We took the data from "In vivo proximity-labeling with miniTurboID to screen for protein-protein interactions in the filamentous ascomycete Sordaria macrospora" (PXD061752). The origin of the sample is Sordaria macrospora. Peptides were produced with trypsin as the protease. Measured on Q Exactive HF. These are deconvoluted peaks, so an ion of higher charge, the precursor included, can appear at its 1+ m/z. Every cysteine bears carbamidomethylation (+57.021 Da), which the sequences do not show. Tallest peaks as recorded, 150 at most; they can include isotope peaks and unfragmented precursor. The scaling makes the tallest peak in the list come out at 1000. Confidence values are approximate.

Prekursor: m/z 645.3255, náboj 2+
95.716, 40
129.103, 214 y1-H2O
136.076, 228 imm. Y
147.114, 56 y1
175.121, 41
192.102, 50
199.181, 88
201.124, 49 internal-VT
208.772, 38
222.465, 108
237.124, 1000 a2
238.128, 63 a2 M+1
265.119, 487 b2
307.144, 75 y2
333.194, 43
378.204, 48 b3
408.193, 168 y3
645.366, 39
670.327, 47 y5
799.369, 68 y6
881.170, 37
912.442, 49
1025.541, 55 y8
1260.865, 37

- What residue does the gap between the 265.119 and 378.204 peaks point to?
  The difference is 113.085, which corresponds to leucine or isoleucine (L/I), residue mass 113.084.

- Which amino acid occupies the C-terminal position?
  Lysine, written K.

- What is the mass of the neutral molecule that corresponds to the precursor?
  1288.636 Da; that is (m/z − 1.00728) times 2.

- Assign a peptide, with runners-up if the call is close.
  TYIIEYVTCK (prob. 0.99)

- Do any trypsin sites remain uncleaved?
  Zero missed sites.

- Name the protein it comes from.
  Translation initiation factor IF2/IF5 domain-containing protein (SMACR_07512, A0A8S8ZUL0), residues 266 to 275.

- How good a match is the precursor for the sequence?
  The calculated m/z equals 645.3259; accordingly, the error equals -0.7 ppm.